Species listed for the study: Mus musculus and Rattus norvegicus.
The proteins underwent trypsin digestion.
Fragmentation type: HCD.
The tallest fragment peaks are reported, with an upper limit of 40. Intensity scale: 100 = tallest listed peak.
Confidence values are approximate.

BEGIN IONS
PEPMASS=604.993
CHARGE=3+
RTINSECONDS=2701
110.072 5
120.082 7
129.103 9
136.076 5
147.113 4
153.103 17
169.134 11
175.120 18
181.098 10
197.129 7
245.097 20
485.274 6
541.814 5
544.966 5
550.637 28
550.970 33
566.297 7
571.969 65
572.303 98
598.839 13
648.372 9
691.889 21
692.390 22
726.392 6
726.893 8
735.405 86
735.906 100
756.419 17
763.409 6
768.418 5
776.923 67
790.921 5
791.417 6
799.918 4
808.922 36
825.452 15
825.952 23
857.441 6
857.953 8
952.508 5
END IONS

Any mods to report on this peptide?
Yes. To be listed: oxidation on M3.

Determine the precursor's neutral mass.
1811.957 Da, i.e. (m/z − 1.00728) × 3.

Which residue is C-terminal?
R = arginine.

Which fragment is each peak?
- 175.120: y1
- 756.419: y6
- 485.274: y8++
- 541.814: y9++
- 598.839: y10++
- 648.372: y11++
- 691.889: y12++
- 735.405: y13++
- 808.922: y14++
- 857.441: y15++
- 571.969: y15+++
- 197.129: b2
- 726.893: b14++
- 952.508: y8-NH3
- 776.923: y14-CH4SO++
- 799.918: y14-H2O++
- 825.452: y15-CH4SO++
- 169.134: a2
- 572.303: y15+++ 13C
- 692.390: y12++ 13C
- 735.906: y13++ 13C
- 825.952: y15-CH4SO++ 13C

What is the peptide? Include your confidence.
  VPM[Oxidation]SSVNLGRPVQAWR - confident